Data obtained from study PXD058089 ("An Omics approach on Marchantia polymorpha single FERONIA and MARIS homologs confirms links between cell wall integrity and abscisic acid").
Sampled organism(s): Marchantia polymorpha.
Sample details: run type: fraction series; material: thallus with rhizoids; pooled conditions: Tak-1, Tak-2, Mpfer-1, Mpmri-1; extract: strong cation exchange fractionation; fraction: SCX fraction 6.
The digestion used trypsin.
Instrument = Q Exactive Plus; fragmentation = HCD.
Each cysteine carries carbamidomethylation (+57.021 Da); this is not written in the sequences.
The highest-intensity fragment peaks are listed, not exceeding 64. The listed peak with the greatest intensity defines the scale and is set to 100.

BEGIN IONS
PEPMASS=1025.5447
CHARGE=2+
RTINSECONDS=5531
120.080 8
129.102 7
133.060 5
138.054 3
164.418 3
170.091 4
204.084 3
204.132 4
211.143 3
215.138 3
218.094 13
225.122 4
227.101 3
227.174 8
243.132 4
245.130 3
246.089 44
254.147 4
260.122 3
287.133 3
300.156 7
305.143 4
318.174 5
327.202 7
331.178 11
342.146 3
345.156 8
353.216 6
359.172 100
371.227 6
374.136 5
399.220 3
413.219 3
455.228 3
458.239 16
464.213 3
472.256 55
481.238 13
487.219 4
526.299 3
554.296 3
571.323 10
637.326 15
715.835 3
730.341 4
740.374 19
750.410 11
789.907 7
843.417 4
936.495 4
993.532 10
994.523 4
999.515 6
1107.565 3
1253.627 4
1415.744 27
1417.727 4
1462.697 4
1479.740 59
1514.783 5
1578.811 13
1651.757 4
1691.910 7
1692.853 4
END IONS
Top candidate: NMIIVPEM[Oxidation]IGSVIGVYNGK - very high
Mods: oxidation on M8
Molecular formula: C91H152N22O27S2
Intensity explained: 73%
Measured neutral mass: 2049.075 Da
Residues the ladder does not order: N1-M2, P6-I9, G10-V12, G14-V15, G18-K19
Peak labels: 129.102 = y1-H2O; 204.132 = y2; 218.094 = a2; 227.101 = internal PE; 227.174 = internal II; 245.130 = internal MI; 246.089 = b2; 318.174 = y3; 331.178 = a3; 342.146 = b3-NH3; 359.172 = b3; 374.136 = internal PEM[Oxidation]; 455.228 = b4-NH3; 464.213 = y4-NH3; 472.256 = b4; 481.238 = y4; 487.219 = internal PEM[Oxidation]I; 554.296 = b5-NH3; 571.323 = b5; 637.326 = y6; 740.374 = y14^2; 750.410 = y7; 789.907 = y15^2; 993.532 = y10; 1415.744 = y14-CH4SO; 1479.740 = y14; 1578.811 = y15